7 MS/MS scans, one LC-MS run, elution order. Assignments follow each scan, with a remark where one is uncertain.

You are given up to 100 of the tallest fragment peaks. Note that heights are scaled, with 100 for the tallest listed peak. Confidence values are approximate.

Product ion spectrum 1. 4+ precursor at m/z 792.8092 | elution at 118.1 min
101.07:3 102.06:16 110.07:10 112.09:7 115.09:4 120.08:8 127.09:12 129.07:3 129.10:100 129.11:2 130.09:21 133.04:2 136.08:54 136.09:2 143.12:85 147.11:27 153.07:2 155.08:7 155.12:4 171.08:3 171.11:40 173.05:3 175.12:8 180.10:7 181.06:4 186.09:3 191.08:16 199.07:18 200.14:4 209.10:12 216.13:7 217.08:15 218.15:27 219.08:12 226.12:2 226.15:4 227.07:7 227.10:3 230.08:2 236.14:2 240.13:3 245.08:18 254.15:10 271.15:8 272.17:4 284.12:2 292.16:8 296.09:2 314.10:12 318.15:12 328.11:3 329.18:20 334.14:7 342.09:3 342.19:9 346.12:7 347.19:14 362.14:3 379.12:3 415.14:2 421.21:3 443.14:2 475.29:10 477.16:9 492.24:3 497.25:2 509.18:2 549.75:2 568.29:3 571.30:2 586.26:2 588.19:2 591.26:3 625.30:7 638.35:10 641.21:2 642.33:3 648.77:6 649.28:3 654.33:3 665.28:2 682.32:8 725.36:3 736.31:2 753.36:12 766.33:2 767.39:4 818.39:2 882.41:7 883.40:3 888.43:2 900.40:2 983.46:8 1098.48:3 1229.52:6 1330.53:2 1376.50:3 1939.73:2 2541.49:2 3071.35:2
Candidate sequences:
  GLM[Oxidation]AGGRPEGQYS[Phospho]EDEDT[Phospho]DTDEYKEAK at M+1, uncertain, 60%
  GLM[Oxidation]AGGRPEGQY[Phospho]SEDEDT[Phospho]DTDEYKEAK at M+1, outside chance, 30%
  GLM[Oxidation]AGGRPEGQY[Phospho]S[Phospho]EDEDTDTDEYKEAK at M+1, outside chance, 5%
The peaks do not settle the modification site.
Assignments for the first candidate:
mz,ion
147.11,y1 +K
218.15,y2 +A
347.19,y3 +E
475.29,y4 +K
638.35,y5 +Y
767.39,y6 +E
882.41,y7 +D
983.46,y8 +T
492.24,y8++
1098.48,y9 +D
549.75,y9++
171.11,b2 +GL
318.15,b3 +M[Oxidation]
129.10,y1-H2O
130.09,y1-NH3
200.14,y2-H2O
329.18,y3-H2O
591.26,y10-H3PO4++
648.77,y11-H3PO4++
254.15,b3-CH4SO
143.12,a2
129.07,int. AG
186.09,int. GQ
191.08,int. M[Oxidation]A-CO
199.07,int. DT-H2O
217.08,int. DT
219.08,int. M[Oxidation]A
227.07,int. ED-H2O
227.10,int. PE
245.08,int. ED
271.15,int. GGR
284.12,int. PEG
292.16,int. YK
328.11,int. TDE-H2O
342.19,int. AGGR
346.12,int. TDE
421.21,int. EYK
509.18,int. TDEY
101.07,imm Q
102.06,imm E
112.09,imm R-NH3
136.08,imm Y

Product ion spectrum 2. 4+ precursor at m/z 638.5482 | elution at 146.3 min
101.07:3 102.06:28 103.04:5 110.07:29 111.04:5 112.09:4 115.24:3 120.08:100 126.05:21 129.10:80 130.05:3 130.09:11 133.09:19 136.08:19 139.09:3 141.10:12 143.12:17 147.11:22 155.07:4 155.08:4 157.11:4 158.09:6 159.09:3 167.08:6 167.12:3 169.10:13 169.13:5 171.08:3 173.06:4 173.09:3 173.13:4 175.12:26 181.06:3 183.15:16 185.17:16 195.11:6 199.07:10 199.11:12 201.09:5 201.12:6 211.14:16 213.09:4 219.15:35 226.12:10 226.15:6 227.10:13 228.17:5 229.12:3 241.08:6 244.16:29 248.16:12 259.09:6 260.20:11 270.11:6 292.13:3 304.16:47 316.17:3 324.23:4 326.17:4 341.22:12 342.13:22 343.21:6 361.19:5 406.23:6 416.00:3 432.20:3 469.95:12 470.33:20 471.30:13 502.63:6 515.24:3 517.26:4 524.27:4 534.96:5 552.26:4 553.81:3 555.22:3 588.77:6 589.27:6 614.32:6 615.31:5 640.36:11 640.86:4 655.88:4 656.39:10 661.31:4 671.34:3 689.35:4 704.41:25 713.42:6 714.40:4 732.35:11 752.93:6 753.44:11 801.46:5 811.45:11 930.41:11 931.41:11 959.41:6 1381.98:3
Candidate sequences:
  KVSGDSSHTETT[Phospho]AEEVPEDPLLK at M+2, outside chance, 35%
  KVSGDSSHTET[Phospho]TAEEVPEDPLLK at M+2, outside chance, 20%
  KVSGDSSHT[Phospho]ETTAEEVPEDPLLK at M+2, outside chance, 20%
  none of these, outside chance, 25%
The peaks do not settle the modification site.
Assignments for the first candidate:
mz,ion
147.11,y1 +K
260.20,y2 +L
470.33,y4 +PL
714.40,y6 +ED
811.45,y7 +P
406.23,y7++
228.17,b2 +KV
661.31,b7
129.10,y1-H2O
130.09,y1-NH3
211.14,b2-NH3
102.06,imm E
110.07,imm H

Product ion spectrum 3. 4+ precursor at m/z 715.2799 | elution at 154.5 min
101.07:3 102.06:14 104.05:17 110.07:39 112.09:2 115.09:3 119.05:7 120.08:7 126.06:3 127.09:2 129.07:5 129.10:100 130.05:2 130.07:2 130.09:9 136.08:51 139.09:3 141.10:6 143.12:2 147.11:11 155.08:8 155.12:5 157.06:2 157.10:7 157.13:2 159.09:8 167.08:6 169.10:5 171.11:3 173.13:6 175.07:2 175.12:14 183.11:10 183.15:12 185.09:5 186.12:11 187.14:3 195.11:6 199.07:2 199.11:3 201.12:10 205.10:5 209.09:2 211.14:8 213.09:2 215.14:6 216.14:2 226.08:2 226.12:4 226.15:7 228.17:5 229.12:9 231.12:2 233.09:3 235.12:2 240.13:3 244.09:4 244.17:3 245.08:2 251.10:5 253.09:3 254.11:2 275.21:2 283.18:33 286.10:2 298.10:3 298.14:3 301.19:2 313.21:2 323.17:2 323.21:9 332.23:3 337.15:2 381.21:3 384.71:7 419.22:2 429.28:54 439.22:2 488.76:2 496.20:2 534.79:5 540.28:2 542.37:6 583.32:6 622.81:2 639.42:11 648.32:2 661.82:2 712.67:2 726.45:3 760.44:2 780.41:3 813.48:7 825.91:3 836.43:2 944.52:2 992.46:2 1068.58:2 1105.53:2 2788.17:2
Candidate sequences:
  LDS[Phospho]SEMDHSENEDYT[Phospho]MSSPLPGKK at M+1, outside chance, 15%
  LDS[Phospho]SEMDHS[Phospho]ENEDYTMSSPLPGKK at M+1, outside chance, 10%
  LDS[Phospho]SEMDHSENEDY[Phospho]TMSSPLPGKK at M+1, outside chance, 10%
  LDSS[Phospho]EMDHSENEDYT[Phospho]MSSPLPGKK at M+1, outside chance, 10%
  none of these, uncertain, 55%
The peaks do not settle the modification site.
Assignments for the first candidate:
mz,ion
147.11,y1 +K
275.21,y2 +K
332.23,y3 +G
429.28,y4 +P
542.37,y5 +L
639.42,y6 +P
726.45,y7 +S
813.48,y8 +S
944.52,y9 +M
229.12,b2 +LD
129.10,y1-H2O
130.09,y1-NH3
298.14,b3-H3PO4
201.12,a2
283.18,int. PGK
102.06,imm E
104.05,imm M
110.07,imm H
136.08,imm Y

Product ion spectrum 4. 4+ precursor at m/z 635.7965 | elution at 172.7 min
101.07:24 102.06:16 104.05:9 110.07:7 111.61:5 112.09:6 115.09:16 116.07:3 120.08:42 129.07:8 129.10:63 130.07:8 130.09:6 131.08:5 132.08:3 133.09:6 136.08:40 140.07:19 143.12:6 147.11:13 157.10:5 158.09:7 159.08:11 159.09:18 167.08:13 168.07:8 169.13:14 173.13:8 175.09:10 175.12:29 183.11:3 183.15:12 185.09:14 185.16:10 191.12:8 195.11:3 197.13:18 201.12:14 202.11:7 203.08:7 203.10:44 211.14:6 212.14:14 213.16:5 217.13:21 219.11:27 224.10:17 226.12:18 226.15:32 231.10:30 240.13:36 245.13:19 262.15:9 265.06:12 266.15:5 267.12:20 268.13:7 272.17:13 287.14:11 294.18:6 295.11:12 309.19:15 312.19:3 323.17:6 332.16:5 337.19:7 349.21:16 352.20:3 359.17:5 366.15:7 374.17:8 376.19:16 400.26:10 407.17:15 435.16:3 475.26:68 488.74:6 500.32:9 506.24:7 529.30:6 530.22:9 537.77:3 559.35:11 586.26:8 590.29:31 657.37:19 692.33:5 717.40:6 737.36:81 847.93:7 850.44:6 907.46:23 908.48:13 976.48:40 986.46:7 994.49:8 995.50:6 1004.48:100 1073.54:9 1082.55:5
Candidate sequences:
  TEYMAFPKPFES[Phospho]SSSIGAEKPR at M+1, outside chance, 25%
  TEYMAFPKPFESS[Phospho]SSIGAEKPR at M+1, outside chance, 15%
  TEYMAFPKPFESSS[Phospho]SIGAEKPR at M+1, outside chance, 10%
  TEYMAFPKPFESSSS[Phospho]IGAEKPR at M+1, outside chance, 5%
  none of these, uncertain, 45%
The peaks do not settle the modification site.
Assignments for the first candidate:
mz,ion
175.12,y1 +R
272.17,y2 +P
400.26,y3 +K
529.30,y4 +E
657.37,y6 +GA
231.10,b2 +TE
158.09,y1-NH3
203.10,a2
366.15,int. YMA
374.17,int. PFE
102.06,imm E
104.05,imm M
112.09,imm R-NH3
120.08,imm F
136.08,imm Y

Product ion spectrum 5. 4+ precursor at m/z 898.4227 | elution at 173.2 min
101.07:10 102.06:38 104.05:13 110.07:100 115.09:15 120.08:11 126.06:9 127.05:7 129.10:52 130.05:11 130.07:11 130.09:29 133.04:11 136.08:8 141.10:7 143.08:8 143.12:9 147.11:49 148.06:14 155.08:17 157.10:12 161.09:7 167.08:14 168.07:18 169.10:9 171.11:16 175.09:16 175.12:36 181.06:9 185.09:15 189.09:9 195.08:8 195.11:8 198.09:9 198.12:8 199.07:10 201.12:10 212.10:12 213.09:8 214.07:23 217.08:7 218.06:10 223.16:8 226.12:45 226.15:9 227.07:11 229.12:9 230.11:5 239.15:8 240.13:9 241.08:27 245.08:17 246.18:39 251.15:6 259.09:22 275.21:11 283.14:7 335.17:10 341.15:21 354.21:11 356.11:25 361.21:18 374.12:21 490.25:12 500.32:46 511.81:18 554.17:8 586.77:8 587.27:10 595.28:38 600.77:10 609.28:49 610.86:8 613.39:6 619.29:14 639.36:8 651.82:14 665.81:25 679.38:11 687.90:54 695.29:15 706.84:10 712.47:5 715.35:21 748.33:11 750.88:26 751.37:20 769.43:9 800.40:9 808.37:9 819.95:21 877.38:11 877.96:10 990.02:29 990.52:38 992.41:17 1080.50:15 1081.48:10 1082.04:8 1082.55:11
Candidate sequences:
  TSSDSALHTSVM[Oxidation]NPS[Phospho]PQDTYPGPTPPSILPSRR at M+1, outside chance, 20%
  TSS[Phospho]DSALHTSVM[Oxidation]NPSPQDTYPGPTPPSILPSRR at M+1, outside chance, 20%
  TSSDS[Phospho]ALHTSVM[Oxidation]NPSPQDTYPGPTPPSILPSRR at M+1, outside chance, 20%
  TSSDSALHTS[Phospho]VM[Oxidation]NPSPQDTYPGPTPPSILPSRR at M+1, outside chance, 15%
  none of these, outside chance, 25%
The peaks do not settle the modification site.
Assignments for the first candidate:
mz,ion
175.12,y1 +R
511.81,y9++
610.86,y11++ +PT
639.36,y12++ +G
687.90,y13++ +P
769.43,y14++ +Y
819.95,y15++ +T
990.02,y18++ +PQD
189.09,b2 +TS
679.38,y13-NH3++
161.09,a2
101.07,imm Q
104.05,imm M
110.07,imm H
136.08,imm Y
990.52,y18++ 13C

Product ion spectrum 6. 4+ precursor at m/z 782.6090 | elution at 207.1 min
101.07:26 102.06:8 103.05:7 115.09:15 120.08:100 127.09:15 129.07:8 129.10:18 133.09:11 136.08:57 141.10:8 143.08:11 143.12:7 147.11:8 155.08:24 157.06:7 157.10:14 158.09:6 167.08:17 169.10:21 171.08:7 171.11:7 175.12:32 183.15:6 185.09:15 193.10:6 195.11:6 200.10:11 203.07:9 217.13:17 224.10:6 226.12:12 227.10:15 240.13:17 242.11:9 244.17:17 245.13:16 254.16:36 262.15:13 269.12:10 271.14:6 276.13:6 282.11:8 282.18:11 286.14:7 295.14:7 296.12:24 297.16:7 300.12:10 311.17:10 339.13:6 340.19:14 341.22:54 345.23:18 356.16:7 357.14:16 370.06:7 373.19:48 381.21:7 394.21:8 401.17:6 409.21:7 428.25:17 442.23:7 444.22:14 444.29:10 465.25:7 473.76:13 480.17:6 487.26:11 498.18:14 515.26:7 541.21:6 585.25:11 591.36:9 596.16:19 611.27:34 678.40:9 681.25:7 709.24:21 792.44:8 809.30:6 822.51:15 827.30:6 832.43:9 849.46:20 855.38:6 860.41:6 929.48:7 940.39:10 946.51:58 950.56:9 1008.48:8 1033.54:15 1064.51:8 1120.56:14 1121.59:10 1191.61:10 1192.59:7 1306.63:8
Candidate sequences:
  SDS[Phospho]PEIPFQAAAGPSDGLDASSPGNSFVGLR at M+1, probable, 90%
  S[Phospho]DSPEIPFQAAAGPSDGLDASSPGNSFVGLR at M+1, outside chance, 5%
The peaks do not settle the modification site.
Assignments for the first candidate:
mz,ion
175.12,y1 +R
345.23,y3 +GL
444.29,y4 +V
591.36,y5 +F
678.40,y6 +S
792.44,y7 +N
849.46,y8 +G
946.51,y9 +P
473.76,y9++
1033.54,y10 +S
1120.56,y11 +S
1191.61,y12 +A
1306.63,y13 +D
203.07,b2 +SD
370.06,b3 +S[Phospho]
596.16,b5 +PE
709.24,b6 +I
158.09,y1-NH3
832.43,y8-NH3
929.48,y9-NH3
465.25,y9-NH3++
498.18,b5-H3PO4
611.27,b6-H3PO4
855.38,b8-H3PO4
681.25,a6
200.10,int. AAG
224.10,int. GPS-H2O
226.12,int. AGP
242.11,int. GPS
269.12,int. PGN
271.14,int. QAA
282.11,int. PSD-H2O
286.14,int. DGL
297.16,int. AAGP
300.12,int. PSD
340.19,int. PEI
356.16,int. SPGN
357.14,int. GPSD
373.19,int. PFQ
401.17,int. DGLD
444.22,int. PFQA
515.26,int. PFQAA
585.25,int. PSDGLD
101.07,imm Q
102.06,imm E
120.08,imm F

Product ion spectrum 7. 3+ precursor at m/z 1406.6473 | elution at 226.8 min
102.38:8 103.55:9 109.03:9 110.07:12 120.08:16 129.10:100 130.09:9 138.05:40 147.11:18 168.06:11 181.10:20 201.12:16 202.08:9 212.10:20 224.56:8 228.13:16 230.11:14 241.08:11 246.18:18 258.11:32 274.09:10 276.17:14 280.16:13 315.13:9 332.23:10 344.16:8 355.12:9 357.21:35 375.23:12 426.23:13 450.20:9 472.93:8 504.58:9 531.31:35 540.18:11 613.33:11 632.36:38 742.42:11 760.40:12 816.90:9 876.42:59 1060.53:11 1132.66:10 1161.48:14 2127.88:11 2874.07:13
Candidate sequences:
  FKVQGEAVSNIQENTQT[Phospho]PTVQEESEEEEVDETGVEVK at M+2, uncertain, 45%
  FKVQGEAVSNIQENTQTPTVQEES[Phospho]EEEEVDETGVEVK at M+2, outside chance, 25%
  FKVQGEAVSNIQENTQTPT[Phospho]VQEESEEEEVDETGVEVK at M+2, outside chance, 10%
  FKVQGEAVSNIQENT[Phospho]QTPTVQEESEEEEVDETGVEVK at M+2, outside chance, 5%
  none of these, outside chance, 15%
The peaks do not settle the modification site.
Assignments for the first candidate:
mz,ion
147.11,y1 +K
246.18,y2 +V
375.23,y3 +E
531.31,y5 +GV
632.36,y6 +T
876.42,y8 +DE
276.17,b2 +FK
760.40,b7
1060.53,b10 +VSN
129.10,y1-H2O
130.09,y1-NH3
357.21,y3-H2O
258.11,int. GEA
315.13,int. QGE
344.16,int. NTQ
426.23,int. PTVQ
120.08,imm F

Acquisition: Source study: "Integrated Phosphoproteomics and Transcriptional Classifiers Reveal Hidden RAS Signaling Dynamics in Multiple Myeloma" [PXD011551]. The sample was obtained from Homo sapiens. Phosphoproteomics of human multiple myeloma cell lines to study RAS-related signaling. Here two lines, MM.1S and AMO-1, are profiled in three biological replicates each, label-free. Experimental condition: health: multiple myeloma; strain: MM.1S; extract: phosphopeptide enrichment (Fe3+-IMAC). The proteins underwent trypsin digestion. For these measurements the instrument was Q Exactive Plus and fragmentation was done by HCD.